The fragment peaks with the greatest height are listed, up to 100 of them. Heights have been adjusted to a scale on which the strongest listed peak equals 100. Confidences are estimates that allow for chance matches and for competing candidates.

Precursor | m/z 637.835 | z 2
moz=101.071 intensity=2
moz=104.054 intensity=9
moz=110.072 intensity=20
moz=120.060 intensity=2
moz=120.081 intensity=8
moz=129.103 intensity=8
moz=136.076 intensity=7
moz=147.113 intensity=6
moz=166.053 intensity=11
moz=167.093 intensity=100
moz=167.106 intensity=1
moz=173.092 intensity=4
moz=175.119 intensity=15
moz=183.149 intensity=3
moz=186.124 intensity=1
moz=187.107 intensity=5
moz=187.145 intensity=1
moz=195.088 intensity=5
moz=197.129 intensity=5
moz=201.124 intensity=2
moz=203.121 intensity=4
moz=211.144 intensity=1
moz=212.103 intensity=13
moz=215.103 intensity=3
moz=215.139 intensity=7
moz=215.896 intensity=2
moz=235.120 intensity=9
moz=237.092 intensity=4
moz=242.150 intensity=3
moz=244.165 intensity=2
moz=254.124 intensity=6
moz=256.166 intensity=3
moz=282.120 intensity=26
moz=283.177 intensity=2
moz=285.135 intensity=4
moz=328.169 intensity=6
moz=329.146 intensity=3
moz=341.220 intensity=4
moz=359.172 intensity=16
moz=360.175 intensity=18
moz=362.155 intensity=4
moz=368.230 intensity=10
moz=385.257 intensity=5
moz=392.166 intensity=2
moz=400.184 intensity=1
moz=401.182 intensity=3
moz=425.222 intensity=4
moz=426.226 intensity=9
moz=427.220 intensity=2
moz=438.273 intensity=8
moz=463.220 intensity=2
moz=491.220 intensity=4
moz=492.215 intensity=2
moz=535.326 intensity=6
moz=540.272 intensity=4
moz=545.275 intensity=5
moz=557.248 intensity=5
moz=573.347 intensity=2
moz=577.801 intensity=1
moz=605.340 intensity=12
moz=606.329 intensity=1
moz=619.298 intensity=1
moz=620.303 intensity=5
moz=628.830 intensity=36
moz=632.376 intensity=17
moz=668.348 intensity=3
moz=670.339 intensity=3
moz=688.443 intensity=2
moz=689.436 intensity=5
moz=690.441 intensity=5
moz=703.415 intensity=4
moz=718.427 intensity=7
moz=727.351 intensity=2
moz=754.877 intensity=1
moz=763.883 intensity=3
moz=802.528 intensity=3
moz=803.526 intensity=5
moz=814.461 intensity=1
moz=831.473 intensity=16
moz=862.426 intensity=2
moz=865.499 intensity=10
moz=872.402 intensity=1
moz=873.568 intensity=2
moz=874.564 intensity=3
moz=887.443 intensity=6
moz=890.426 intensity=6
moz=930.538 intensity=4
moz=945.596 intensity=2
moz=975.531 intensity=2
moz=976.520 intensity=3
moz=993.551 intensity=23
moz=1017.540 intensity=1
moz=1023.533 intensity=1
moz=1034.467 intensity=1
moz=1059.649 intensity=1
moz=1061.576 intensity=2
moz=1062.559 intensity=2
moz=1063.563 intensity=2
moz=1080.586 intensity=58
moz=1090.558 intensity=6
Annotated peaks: y1 at 175.12; y3 at 385.26; y5 at 605.34; y6 at 718.43; y7 at 865.50; y8 at 993.55; y9 at 1080.59; b2 at 282.12; b4 at 557.25; b5 at 670.34; b6 at 727.35; b7 at 890.43; y3-NH3 at 368.23; y8-NH3 at 976.52; y9-H2O at 1062.56; y9-NH3 at 1063.56; b3-H2O at 392.17; b7-H2O at 872.40; a1 at 167.09; a2 at 254.12; a7 at 862.43; precursor-H2O(2+) at 628.83; int PI-CO at 183.15; int PI at 211.14; imm. Q at 101.07; imm. H at 110.07; imm. F at 120.08; imm. Y at 136.08
ID: H[Carbamidomethyl]SQFIGYPIR
Est. probability: 90%
Modifications: carbamidomethylation on H1; Formula: C59H87N17O15; Calculated mass: 1273.6568 Da; Share of listed intensity explained: 54%; Neutral mass: 1273.655 Da

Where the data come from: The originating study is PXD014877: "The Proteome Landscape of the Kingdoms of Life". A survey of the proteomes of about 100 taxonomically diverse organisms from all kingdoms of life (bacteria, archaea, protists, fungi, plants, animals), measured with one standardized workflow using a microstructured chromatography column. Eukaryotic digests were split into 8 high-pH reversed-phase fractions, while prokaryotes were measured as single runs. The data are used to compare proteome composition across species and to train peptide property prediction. The sample: organism: Gallus gallus; fraction: high-pH fraction 7. The digestion used trypsin. Fragment spectra were generated by HCD and measured on Q Exactive.